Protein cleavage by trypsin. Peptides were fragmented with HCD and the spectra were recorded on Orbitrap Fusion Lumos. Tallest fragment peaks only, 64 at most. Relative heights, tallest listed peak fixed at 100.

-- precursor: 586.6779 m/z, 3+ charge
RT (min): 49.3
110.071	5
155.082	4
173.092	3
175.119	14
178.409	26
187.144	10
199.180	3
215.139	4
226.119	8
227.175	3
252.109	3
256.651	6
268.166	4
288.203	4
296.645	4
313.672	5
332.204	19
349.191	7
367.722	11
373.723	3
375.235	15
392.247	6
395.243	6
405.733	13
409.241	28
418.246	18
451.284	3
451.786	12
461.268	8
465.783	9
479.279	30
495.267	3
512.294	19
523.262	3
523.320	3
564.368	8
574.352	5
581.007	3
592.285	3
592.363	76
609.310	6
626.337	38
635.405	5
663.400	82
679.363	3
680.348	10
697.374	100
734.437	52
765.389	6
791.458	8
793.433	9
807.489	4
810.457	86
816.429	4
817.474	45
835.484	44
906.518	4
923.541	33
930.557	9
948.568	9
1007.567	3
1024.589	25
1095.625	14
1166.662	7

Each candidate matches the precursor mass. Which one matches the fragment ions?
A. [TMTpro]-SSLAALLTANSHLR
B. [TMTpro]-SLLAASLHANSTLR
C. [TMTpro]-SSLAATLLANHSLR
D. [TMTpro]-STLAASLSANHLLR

Answer: C
Match counts for b and y ions: 16 for A, 3 for B, 22 for C and 9 for D.

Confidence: 0.99
Interpreted peaks: 110.07 = immonium H | 155.08 = internal AT-H2O | 173.09 = internal AT | 175.12 = y1+ | 187.14 = internal TL-CO | 199.18 = internal LL-CO | 215.14 = internal TL | 227.18 = internal LL | 252.11 = internal NH | 256.65 = y4++ | 288.20 = y2+ | 313.67 = y5++ | 349.19 = y6++ | 375.24 = y3+ | 392.25 = b1+ | 405.73 = y7++ | 451.28 = a2+ | 461.27 = b2-H2O+ | 479.28 = b2+ | 495.27 = y4-NH3+ | 512.29 = y4+ | 564.37 = a3+ | 574.35 = b3-H2O+ | 581.01 = parent-NH3+++ | 592.36 = b3+ | 609.31 = y5-NH3+ | 626.34 = y5+ | 635.41 = a4+ | 663.40 = b4+ | 679.36 = y6-H2O+ | 680.35 = y6-NH3+ | 697.37 = y6+ | 734.44 = b5+ | 793.43 = y7-NH3+ | 807.49 = a6+ | 810.46 = y7+ | 817.47 = b6-H2O+ | 835.48 = b6+ | 906.52 = y8-NH3+ | 923.54 = y8+ | 930.56 = b7-H2O+ | 948.57 = b7+ | 1007.57 = y9-NH3+ | 1024.59 = y9+ | 1095.63 = y10+ | 1166.66 = y11+